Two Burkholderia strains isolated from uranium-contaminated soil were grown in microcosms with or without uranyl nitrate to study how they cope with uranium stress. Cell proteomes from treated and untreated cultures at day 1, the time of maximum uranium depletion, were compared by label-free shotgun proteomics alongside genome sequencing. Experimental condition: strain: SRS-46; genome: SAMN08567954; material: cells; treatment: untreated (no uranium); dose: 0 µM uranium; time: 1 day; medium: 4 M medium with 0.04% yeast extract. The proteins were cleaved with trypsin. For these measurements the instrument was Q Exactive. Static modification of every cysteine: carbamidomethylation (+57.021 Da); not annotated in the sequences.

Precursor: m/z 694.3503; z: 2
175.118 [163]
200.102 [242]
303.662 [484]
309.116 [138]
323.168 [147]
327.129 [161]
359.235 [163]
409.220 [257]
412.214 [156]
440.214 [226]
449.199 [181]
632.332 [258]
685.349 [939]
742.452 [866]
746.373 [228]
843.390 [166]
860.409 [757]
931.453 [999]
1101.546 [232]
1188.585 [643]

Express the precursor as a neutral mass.
1386.686 Da, where the mass equals 2 times (m/z − 1.00728).

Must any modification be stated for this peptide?
No modification to report.

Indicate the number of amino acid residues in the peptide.
14 residues in total.

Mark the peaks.
| m/z | ion |
|---|---|
| 931.453 | y9 |
| 685.349 | precursor-H2O^2+ |
| 860.409 | y8 |
| 1188.585 | y12 |
| 632.332 | y6 |
| 200.102 | b2 |
| 1101.546 | y11 |
| 746.373 | y7 |
| 440.214 | b5-NH3 |
| 843.390 | y8-NH3 |
| 175.118 | y1 |
| 359.235 | y3 |
| 327.129 | b4-NH3 |

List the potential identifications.
QASGLANNASDIAR
Conf.: 99%